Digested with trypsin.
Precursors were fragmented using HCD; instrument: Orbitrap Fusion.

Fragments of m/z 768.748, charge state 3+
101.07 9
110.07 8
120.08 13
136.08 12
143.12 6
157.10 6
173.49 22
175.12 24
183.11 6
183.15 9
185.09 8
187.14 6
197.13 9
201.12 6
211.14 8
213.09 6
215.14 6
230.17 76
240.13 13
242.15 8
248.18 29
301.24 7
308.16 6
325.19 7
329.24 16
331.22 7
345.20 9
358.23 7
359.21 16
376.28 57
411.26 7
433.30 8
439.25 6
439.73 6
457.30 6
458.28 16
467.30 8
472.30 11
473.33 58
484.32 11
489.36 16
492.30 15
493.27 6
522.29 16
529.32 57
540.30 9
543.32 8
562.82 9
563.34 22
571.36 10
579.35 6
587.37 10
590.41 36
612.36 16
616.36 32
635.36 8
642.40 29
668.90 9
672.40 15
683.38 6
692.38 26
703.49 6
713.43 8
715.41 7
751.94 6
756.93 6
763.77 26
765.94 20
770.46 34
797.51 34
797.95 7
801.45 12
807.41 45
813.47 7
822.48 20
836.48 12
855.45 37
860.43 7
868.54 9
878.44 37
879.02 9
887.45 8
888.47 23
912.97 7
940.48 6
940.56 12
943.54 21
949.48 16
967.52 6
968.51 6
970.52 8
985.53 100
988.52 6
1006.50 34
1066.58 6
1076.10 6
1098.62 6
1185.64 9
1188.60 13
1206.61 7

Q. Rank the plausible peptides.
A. [TMT6plex]-VYAEN[Deamidated]AAGLSLPSETSPLVR
ID confidence: 0.99
Runners-up: none in contention

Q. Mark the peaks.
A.
y9 985.53
whole tag 230.17
b5 807.41
b6 878.44
b8 1006.50
b4 692.38
y1 175.12
y8 888.47
b3 563.34
b1 329.24
b7 949.48
y6 672.40
b2 492.30
b10-H2O 1188.60
y7 801.45
imm Y 136.08
y4 484.32
y5 571.36
y11 1185.64
y4-NH3 467.30
internal-AGL 242.15
a1 301.24
internal-LSLP 411.26
b6-H2O 860.43
b10 1206.61
y10 1098.62
y9-H2O 967.52
y9(2+) 493.27
y9-NH3 968.51

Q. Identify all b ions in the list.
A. b1, b2, b3, b4, b5, b6, b7, b8 and b10.